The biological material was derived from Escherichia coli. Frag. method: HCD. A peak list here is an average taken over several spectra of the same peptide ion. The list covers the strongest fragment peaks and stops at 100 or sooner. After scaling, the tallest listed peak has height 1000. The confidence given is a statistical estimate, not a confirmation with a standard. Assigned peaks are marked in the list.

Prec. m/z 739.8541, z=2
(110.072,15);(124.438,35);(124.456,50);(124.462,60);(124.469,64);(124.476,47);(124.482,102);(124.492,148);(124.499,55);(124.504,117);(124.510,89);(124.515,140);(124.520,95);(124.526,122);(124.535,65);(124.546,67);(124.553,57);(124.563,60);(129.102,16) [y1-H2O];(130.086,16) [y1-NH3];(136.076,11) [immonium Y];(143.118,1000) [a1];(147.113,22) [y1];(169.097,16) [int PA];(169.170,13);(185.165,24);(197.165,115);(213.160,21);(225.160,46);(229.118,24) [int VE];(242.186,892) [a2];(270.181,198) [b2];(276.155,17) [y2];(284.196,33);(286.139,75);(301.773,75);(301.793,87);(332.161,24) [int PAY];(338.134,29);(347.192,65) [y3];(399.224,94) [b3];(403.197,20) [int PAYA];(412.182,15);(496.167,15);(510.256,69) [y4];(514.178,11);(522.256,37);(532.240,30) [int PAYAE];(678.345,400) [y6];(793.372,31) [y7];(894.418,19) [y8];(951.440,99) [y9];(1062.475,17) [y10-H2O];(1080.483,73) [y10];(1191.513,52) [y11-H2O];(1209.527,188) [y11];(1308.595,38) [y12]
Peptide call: (cam)-LVEEGTDPAYAEK
How sure: 99%
Alternative assignments: none in contention
Chemical formula: C64H99N15O25; Theoretical neutral mass: 1477.6937 Da; Bonds covered: 11 of 12; Protein: Ketol-acid reductoisomerase (NADP(+)) (ilvC, P05793); Order not shown by the fragments: P8-A9